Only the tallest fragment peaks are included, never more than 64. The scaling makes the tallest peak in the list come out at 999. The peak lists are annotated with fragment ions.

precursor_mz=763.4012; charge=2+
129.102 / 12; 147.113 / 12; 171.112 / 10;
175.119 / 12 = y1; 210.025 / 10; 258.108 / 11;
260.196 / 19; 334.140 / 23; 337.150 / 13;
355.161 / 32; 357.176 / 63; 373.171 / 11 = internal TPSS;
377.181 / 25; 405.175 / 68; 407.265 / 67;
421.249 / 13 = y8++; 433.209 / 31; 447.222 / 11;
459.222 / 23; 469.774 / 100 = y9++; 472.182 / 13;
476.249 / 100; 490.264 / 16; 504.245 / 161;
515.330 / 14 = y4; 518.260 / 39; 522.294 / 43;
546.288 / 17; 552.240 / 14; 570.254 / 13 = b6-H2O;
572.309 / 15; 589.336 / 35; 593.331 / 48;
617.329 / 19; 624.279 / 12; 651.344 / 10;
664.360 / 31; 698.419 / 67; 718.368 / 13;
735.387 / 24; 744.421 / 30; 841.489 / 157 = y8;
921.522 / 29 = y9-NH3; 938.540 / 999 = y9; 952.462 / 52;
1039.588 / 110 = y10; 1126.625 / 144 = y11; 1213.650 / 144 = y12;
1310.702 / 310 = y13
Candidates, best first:
- NTPSSTPPSAAQVLR, 0.99
Mods: none; Molecular formula: C64H108N20O23; Monoisotopic mass: 1524.7896 Da; Error: -1.2 ppm; Cleavages seen: 8 of 14; Source protein: G domain-containing protein (PPAR00522_LOCUS21345, A0A7S0YSZ5); Stretches of unproven order: N1-T2, P8-A11, Q12-L14

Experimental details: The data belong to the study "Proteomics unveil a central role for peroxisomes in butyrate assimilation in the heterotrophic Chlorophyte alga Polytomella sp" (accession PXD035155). The sample analysed here came from Polytomella sp. SAG 198.80. Recorded for this sample: strain: SAG 198.80; material: cells; medium: HAP medium with acetate (1 gC/L); time: exponential growth phase. Digestion of the proteins employed trypsin. The peptides were measured on Q Exactive HF.